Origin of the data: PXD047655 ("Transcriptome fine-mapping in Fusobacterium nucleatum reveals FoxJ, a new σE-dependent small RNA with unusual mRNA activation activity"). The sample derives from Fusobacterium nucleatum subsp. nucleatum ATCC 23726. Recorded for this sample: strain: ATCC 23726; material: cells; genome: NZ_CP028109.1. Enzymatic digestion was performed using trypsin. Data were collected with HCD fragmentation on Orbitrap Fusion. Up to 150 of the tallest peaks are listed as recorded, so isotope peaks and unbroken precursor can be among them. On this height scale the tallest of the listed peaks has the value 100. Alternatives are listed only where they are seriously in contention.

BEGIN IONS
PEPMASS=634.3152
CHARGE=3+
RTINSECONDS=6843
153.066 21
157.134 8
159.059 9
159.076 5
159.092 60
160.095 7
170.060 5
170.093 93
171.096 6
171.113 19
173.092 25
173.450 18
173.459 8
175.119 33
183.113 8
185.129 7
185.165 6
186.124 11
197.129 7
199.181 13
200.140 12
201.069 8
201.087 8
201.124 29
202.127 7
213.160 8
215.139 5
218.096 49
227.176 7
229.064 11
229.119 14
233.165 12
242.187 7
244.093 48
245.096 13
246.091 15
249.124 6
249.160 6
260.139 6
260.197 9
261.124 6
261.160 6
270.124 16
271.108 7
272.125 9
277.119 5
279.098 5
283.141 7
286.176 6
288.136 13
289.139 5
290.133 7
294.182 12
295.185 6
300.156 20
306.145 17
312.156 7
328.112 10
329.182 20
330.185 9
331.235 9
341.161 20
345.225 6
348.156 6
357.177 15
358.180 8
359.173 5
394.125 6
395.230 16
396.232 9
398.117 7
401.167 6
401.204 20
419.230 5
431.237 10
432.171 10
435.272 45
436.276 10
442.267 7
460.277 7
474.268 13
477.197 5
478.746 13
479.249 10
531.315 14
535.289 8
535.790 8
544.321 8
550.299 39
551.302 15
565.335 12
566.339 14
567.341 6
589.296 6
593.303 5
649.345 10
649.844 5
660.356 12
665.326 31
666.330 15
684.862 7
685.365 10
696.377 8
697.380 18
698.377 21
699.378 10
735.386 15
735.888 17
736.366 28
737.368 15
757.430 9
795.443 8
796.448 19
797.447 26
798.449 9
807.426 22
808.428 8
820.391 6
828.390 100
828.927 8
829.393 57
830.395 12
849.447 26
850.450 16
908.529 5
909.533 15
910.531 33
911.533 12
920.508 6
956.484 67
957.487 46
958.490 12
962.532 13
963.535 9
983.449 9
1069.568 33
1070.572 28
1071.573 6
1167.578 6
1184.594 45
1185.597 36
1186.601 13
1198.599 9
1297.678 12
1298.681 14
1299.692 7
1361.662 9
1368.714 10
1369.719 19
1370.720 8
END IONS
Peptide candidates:
- NMWTALDIKYDDFIR	99%
Modified residues: none
Chemical formula: C87H129N21O25S
Monoisotopic mass: 1899.9189 Da
Intensity explained: 45%
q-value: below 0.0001
Species: Fusobacterium nucleatum
Neutral mass: 1899.924 Da
What each peak is:
ion	m/z
y1+	175.119
y3+	435.272
y4+	550.299
y5+	665.326
y6+	828.390
y7+	956.484
y7++	478.746
y8+	1069.568
y8++	535.289
y9+	1184.594
y10+	1297.678
y10++	649.345
y11+	1368.714
y11++	684.862
y12++	735.386
b2+	246.091
b3+	432.171
y9-NH3+	1167.578
b2-NH3+	229.064
a2+	218.096
internal TAL	286.176
internal ALD	300.156
internal WTA-H2O	341.161
internal WTA	359.173
internal YDD	394.125
internal TALD	401.204
immonium W	159.092
immonium W iso1	160.095
y3+ iso1	436.276
y7++ iso1	479.249
y8++ iso1	535.790
y4+ iso1	551.302
y10++ iso1	649.844
y5+ iso1	666.330
y11++ iso1	685.365
y12++ iso1	735.888
y6+ iso1	829.393
y6+ iso2	830.395
y7+ iso1	957.487
y7+ iso2	958.490
y8+ iso1	1070.572
y8+ iso2	1071.573
y9+ iso1	1185.597
y9+ iso2	1186.601
y10+ iso1	1298.681
y10+ iso2	1299.692